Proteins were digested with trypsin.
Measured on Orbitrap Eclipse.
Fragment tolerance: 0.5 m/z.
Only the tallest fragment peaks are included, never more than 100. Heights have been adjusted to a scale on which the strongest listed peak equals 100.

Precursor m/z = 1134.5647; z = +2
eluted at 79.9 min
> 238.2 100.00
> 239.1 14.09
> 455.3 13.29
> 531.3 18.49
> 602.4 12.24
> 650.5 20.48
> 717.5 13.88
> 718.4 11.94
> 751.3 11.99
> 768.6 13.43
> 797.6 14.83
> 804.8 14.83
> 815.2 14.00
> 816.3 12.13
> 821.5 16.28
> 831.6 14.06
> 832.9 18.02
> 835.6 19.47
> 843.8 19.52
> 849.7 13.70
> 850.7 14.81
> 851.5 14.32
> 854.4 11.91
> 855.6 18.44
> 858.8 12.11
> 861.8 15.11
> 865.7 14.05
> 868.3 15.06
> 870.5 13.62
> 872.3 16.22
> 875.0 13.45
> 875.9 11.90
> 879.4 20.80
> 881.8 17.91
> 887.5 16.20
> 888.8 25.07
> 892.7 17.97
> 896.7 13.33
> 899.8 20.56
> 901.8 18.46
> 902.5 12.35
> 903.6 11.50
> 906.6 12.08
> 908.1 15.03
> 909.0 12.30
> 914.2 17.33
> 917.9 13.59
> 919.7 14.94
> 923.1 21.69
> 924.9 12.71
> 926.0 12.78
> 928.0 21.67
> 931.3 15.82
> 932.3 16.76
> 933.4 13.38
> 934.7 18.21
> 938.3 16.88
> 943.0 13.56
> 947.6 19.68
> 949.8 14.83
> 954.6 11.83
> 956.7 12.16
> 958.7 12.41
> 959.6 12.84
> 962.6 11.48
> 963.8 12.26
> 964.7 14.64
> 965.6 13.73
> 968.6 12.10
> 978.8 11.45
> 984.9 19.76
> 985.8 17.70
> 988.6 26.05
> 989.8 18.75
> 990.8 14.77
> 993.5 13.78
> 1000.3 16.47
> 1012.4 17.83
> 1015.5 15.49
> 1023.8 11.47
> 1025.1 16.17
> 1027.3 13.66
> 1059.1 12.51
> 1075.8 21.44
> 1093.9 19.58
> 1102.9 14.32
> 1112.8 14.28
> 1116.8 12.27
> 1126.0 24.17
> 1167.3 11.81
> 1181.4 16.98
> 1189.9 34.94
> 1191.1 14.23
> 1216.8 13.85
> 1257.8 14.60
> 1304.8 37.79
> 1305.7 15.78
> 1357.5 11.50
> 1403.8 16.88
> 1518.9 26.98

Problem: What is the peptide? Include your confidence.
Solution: QIFM(ox)TLDVDNSGTLSVQEVR - 99%

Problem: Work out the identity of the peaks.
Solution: 531.3 y4; 717.5 y6; 865.7 b7; 947.6 b8-NH3; 964.7 b8; 988.6 y9; 989.8 y9 13C; 1075.8 y10; 1126.0 p-H2O^2; 1189.9 y11; 1191.1 y11 13C; 1304.8 y12; 1305.7 y12 13C; 1403.8 y13; 1518.9 y14

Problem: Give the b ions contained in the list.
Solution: b7 and b8.

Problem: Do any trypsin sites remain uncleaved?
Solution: Count: 0.

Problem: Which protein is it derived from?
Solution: Calcium-dependent protein kinase 1 (CDPK2A, S8F5F3), residues 581 to 600.